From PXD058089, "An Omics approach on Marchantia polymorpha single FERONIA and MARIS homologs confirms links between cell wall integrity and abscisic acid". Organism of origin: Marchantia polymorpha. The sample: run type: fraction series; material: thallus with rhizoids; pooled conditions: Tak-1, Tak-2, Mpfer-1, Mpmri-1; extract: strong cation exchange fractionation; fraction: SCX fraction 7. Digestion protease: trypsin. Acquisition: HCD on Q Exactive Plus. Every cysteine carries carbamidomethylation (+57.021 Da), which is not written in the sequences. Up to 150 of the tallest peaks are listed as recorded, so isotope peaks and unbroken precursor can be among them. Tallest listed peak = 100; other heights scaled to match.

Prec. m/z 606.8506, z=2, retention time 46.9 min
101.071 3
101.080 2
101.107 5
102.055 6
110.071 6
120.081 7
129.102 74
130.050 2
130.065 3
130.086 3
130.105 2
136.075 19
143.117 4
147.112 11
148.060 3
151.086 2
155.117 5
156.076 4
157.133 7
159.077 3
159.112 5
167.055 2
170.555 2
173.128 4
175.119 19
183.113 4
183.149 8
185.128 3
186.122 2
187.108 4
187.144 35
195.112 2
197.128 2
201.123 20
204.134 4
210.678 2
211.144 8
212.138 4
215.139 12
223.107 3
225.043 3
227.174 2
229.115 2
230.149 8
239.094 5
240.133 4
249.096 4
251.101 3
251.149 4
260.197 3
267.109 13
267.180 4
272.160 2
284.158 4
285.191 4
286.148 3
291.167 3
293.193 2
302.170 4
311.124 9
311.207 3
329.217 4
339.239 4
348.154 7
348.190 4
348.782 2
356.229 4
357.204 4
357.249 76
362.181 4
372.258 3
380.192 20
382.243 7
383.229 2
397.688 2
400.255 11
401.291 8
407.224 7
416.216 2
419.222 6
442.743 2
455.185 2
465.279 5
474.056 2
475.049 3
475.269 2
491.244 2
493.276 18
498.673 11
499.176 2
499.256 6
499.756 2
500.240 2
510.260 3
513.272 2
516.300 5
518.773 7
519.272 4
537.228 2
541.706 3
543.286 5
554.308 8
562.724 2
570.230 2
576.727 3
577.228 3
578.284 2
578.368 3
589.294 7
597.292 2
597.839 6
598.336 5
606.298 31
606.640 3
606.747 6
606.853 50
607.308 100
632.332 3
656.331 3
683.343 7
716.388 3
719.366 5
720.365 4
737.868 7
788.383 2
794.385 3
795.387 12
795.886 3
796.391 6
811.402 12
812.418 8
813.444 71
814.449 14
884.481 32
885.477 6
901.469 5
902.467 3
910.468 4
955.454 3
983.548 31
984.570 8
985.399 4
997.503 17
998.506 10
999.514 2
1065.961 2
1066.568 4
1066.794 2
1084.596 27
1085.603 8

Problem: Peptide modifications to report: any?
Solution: Nope.

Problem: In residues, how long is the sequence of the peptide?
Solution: The peptide has 11 residues.

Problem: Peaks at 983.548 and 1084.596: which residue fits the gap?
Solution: The interval measures 101.048 and matches threonine (T), residue mass 101.048.

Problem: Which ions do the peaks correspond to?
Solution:
| m/z | ion |
|---|---|
| 813.444 | y7 |
| 606.853 | precursor++ |
| 884.481 | y8 |
| 983.548 | y9 |
| 1084.596 | y10 |
| 175.119 | y1 |
| 814.449 | y7 isotope |
| 795.387 | b8-NH3 |
| 400.255 | b4 |
| 1085.603 | y10 isotope |
| 230.149 | b2 |
| 812.418 | b8 |
| 407.224 | y7++ |
| 382.243 | b4-H2O |
| 885.477 | y8 isotope |
| 597.839 | precursor-H2O++ |
| 102.055 | immonium E |
| 796.391 | b8-NH3 isotope |
| 598.336 | precursor-H2O++ isotope |
| 101.107 | a1 |
| 212.138 | b2-H2O |
| 329.217 | b3 |
| 240.133 | int. APA |
| 716.388 | y6 |
| 311.207 | b3-H2O |
| 372.258 | a4 |
| 442.743 | y8++ |
| 272.160 | int. TVA |
| 383.229 | b4-NH3 |

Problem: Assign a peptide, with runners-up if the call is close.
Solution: KTVAPAEDILR, probability 99%